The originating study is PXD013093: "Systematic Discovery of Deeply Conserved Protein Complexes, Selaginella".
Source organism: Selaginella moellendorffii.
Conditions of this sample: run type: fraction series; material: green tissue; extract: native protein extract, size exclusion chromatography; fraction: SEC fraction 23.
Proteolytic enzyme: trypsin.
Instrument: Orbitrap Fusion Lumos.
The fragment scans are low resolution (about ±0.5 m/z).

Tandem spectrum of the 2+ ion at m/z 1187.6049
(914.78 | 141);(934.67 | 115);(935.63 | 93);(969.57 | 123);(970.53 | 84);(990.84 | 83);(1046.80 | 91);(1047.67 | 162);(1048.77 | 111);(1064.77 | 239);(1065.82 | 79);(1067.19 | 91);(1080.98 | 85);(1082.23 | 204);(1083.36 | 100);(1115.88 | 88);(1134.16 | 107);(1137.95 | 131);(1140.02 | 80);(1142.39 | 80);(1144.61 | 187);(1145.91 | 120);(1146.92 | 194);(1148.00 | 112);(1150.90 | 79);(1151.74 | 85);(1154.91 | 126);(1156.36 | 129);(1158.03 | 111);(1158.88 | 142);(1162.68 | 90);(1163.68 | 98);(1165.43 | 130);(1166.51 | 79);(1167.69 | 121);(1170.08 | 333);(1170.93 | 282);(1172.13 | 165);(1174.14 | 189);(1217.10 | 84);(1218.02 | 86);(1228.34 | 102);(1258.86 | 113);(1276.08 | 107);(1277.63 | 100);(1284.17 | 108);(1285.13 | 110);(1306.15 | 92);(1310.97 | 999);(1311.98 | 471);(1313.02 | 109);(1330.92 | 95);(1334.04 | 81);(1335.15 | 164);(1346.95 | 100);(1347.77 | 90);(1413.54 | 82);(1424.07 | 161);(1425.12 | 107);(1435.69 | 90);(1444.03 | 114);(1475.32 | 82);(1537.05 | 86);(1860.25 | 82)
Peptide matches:
1) QYNVW[Dioxidation]DLLPDAILEGVQPGSK	35%
2) GNMAMKNITTVNQAEKQSRPR	10%
Peak labels (first sequence):
914.78 y_9
934.67 b_7-NH3
1046.80 b_8-H2O
1047.67 b_8-NH3
1048.77 b_8-NH3+i
1064.77 b_8
1065.82 b_8+i
1144.61 b_9-NH3
1258.86 b_10-H2O
1310.97 y_13
1311.98 y_13+i
1424.07 y_14
1425.12 y_14+i
1537.05 y_15